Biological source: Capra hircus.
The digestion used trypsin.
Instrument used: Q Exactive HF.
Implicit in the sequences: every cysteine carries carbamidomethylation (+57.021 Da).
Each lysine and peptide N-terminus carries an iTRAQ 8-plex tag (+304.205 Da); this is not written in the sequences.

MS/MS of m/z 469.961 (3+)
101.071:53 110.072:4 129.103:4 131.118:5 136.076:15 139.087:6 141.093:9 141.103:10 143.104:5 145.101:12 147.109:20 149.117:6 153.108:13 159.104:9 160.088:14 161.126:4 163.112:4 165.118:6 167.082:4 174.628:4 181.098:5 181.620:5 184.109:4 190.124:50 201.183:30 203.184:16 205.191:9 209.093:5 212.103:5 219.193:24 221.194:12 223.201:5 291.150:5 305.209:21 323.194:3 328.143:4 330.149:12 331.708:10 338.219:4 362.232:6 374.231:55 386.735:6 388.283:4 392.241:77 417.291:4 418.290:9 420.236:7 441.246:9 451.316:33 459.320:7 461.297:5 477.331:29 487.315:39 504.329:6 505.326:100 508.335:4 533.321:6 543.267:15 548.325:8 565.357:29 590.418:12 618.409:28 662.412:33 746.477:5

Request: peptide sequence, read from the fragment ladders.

The precursor, m/z 469.961 with charge state 3+, has neutral mass 1406.861 Da.

y ions in order from the C-terminus, measured from water plus a proton (19.018):
y1 451.316: +432.298 = K(+304.21)
y2 565.357: +114.041 = N
y3 662.412: +97.055 = P
Delta (MH+ - last y): 745.46 = a stretch that the mass alone does not identify

b fragments, read from the N-terminus, starting with one proton (1.007):
b1 392.241: +391.234 = S with the terminal +304.21
b2 505.326: +113.085 = L/I
b3 618.409: +113.083 = L/I

Between the cleavages of b 618.409 and y 662.412, by the precursor mass: 128.05 = Q

We match the spectrum to SLLQPNK, calculated mass 1406.871 Da. The masses do not tell L from I, so that choice is not read from the ladders.

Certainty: very high, 98%
Fragment ions:
mz,ion
101.071,immonium Q
212.103,int(PN)
305.209,cleaved tag
323.194,y3-NH3 2+
331.708,y3 2+
392.241,b1
451.316,y1
477.331,a2
487.315,b2-H2O
505.326,b2
548.325,y2-NH3
565.357,y2
590.418,a3
618.409,b3
662.412,y3